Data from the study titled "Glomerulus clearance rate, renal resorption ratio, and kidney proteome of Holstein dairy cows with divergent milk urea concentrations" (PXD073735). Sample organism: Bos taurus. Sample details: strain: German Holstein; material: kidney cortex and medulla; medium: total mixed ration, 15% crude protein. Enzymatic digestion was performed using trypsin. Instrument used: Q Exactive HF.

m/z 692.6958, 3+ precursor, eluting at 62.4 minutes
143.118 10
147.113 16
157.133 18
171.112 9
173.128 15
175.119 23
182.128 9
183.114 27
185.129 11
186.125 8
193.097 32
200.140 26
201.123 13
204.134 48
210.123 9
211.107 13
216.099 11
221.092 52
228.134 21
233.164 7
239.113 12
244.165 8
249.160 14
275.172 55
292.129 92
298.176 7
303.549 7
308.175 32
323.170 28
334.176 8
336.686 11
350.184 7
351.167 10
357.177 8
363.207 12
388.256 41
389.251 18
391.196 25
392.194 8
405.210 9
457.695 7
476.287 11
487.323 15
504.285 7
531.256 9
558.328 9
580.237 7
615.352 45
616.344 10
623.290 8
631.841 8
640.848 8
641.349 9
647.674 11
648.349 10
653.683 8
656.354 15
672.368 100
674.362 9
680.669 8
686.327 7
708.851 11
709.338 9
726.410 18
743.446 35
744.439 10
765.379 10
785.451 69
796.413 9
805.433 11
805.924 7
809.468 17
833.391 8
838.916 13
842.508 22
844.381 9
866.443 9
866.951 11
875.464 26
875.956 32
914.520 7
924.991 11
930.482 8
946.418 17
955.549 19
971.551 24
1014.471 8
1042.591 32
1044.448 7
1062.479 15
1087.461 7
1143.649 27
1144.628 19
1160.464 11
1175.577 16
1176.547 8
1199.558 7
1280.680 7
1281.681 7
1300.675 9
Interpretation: GYAVLGSQGGSQEVQQVLAGK, probability 99%
Modified residues: none
Calculated mass: 2075.0647 Da
Error: +0.4 ppm
Bonds covered: 13 of 20
Neutral mass: 2075.066 Da
Residues the ladder does not order: G1-Y2, G6-Q8, G9-Q12
Fragment annotation:
- y1, 147.113
- y2-H2O, 186.125
- a2, 193.097
- y2, 204.134
- b2, 221.092
- y5(2+), 244.165
- y3, 275.172
- b3, 292.129
- int. YAV, 334.176
- int. QEV, 357.177
- y4, 388.256
- b4, 391.196
- a5, 476.287
- y5, 487.323
- b5, 504.285
- y7-NH3, 726.410
- y7, 743.446
- y8, 842.508
- y9, 971.551
- y13, 1300.675